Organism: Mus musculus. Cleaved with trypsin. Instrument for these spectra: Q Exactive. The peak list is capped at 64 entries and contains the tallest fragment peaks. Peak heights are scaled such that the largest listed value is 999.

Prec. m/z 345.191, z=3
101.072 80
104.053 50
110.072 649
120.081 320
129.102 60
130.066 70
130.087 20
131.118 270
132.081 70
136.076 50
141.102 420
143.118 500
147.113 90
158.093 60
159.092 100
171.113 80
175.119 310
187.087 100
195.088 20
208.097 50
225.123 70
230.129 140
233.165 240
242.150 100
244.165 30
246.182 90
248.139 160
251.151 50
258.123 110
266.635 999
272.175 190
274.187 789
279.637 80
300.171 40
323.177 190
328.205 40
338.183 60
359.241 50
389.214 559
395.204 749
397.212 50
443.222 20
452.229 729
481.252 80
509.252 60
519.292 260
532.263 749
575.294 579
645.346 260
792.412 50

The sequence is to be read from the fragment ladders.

The precursor, m/z 345.191 with charge state 3+, has neutral mass 1032.551 Da.

For the y series, read from the C-terminus and start from water plus a proton (19.018):
y1 175.119: +156.101 = R
y2 338.183: +163.064 = Y
y3 395.204: +57.021 = G
y4 532.263: +137.059 = H
y5 645.346: +113.083 = L/I
y6 792.412: +147.066 = F
The whole peptide (MH+) lies 241.15 above the last y ion, matching possibly L/I + Q (order not shown)

Beginning at a proton (1.007), read the b ions from the N-terminus:
b2 242.150: +241.143 = possibly L/I + Q (order not shown)
b3 389.214: +147.064 = F

The steps fix <241.143>FLHGYR, where a mass stands for residues that they leave open. Read L as L or I.

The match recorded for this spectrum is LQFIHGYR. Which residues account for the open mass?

- LQ: calculated 241.143, observed 241.143
Whole peptide: calculated 1032.550 Da, measured 1032.551.

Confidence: 99%
Marked peaks: 175.119 (y1), 338.183 (y2), 395.204 (y3), 532.263 (y4), 266.635 (y4(2+)), 645.346 (y5), 323.177 (y5(2+)), 792.412 (y6), 242.150 (b2), 389.214 (b3), 158.093 (y1-NH3), 258.123 (y4-NH3(2+)), 452.229 (y7-NH3(2+)), 225.123 (b2-NH3), 195.088 (internal HG), 251.151 (internal IH), 101.072 (imm(Q)), 110.072 (imm(H)), 120.081 (imm(F)), 136.076 (imm(Y))